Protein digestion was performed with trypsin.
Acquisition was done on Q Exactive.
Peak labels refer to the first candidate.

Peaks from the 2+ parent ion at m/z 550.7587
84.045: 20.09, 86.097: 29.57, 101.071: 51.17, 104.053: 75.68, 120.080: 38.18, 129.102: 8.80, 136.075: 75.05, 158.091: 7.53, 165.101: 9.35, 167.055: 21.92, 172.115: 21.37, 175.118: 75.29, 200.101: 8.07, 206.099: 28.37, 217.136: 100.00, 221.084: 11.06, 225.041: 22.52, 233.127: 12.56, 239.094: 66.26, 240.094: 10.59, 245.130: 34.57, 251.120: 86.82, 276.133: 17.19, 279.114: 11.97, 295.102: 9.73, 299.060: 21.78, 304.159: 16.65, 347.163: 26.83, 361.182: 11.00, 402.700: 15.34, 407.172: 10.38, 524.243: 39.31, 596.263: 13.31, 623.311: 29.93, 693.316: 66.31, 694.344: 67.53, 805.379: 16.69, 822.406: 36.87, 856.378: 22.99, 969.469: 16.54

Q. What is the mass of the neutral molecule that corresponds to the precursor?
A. It is 1099.503 Da, since (m/z − 1.00728) × 2 gives that value.

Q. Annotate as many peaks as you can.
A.
| m/z | ion |
|---|---|
| 251.120 | a2 |
| 104.053 | M immonium |
| 175.118 | y1 |
| 136.075 | Y immonium |
| 694.344 | y6 |
| 101.071 | Q immonium |
| 524.243 | y4 |
| 120.080 | F immonium |
| 822.406 | y7 |
| 623.311 | y5 |
| 84.045 | Q-NH3 immonium |
| 276.133 | internal-FQ |
| 805.379 | y7-NH3 |
| 969.469 | y8 |
| 402.700 | y7-H2O++ |
| 279.114 | b2 |
| 361.182 | y3 |
| 407.172 | b3 |
| 200.101 | internal-QA |
| 158.091 | y1-NH3 |

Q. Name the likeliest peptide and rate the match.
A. MFQAVYADR (99%)

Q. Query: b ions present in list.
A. b2 and b3.